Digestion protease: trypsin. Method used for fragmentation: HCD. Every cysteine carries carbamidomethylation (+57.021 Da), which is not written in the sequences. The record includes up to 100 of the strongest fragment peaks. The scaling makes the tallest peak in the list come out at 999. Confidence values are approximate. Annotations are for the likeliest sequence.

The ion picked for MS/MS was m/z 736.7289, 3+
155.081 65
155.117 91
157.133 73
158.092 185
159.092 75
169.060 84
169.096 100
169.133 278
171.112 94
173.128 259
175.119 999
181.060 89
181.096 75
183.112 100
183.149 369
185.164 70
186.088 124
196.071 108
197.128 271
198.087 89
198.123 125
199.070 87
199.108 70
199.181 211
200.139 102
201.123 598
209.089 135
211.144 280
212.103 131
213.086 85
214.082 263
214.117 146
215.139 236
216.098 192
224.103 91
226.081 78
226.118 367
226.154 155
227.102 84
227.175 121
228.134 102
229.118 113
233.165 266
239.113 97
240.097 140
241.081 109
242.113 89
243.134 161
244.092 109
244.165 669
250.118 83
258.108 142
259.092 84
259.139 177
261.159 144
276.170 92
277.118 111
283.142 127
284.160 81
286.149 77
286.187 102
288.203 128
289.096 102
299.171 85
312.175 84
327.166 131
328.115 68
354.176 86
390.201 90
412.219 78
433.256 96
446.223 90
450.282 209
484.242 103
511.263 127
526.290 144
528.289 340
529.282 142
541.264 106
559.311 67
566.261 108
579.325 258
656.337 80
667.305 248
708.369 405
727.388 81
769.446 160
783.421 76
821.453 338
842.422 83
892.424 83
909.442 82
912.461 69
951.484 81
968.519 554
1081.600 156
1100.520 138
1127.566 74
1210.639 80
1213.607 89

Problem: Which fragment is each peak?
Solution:
175.12 y1 +R
450.28 y3 +FK
579.33 y4 +E
708.37 y5 +E
821.45 y6 +I
968.52 y7 +F
1081.60 y8 +I
1210.64 y9 +E
1127.57 b11
158.09 y1-NH3
286.19 y2-NH3
433.26 y3-NH3
951.48 y7-NH3
214.08 b3-H2O
327.17 b4-H2O
284.16 int. PVS
390.20 int. EIF
412.22 int. PVSQ
541.26 int. PVSQE

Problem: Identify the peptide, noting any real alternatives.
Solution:
1) GSSLNKPVSQEIFIEEFKR | 99%